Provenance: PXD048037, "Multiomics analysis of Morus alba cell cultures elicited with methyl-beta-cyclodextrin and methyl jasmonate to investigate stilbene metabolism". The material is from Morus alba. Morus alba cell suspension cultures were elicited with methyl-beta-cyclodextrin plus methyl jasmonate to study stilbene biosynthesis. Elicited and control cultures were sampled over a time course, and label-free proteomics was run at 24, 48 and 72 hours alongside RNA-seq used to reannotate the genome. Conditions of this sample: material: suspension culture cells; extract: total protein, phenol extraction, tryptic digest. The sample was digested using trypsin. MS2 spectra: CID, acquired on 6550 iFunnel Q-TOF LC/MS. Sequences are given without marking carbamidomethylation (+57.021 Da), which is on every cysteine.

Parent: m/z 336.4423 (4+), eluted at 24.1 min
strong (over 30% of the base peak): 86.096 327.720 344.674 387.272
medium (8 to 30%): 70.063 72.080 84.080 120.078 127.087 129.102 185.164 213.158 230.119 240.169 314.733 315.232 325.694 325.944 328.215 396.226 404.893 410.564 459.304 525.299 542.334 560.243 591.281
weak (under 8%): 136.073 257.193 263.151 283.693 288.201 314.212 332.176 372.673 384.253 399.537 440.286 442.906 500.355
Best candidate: unknown